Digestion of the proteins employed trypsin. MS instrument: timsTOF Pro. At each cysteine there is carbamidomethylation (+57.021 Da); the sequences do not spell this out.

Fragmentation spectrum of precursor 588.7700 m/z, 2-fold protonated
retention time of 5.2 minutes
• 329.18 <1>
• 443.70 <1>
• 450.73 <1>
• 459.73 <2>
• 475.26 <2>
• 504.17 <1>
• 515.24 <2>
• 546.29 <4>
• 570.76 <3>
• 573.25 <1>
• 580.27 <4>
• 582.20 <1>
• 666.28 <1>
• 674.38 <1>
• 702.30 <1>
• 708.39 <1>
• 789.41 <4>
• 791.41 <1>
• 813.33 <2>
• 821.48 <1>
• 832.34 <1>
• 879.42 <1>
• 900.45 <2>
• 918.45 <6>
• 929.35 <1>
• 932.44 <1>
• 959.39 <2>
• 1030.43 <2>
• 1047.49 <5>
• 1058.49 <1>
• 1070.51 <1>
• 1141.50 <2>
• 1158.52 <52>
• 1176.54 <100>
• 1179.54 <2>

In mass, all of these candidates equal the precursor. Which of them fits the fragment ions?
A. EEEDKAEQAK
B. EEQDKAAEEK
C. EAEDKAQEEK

Choice A, EEEDKAEQAK. For the b and y ions, the match counts are 10 for A, 4 for B and 3 for C.

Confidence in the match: 0.99
Interpreted peaks:
329.18 → y3-NH3
450.73 → y8-H2O++
459.73 → y8++
475.26 → y4
515.24 → y9-H2O++
546.29 → y5
580.27 → prec-NH3++
674.38 → y6
702.30 → b6
789.41 → y7
813.33 → b7-H2O
900.45 → y8-H2O
918.45 → y8
959.39 → b8
1030.43 → b9
1047.49 → y9
1176.54 → prec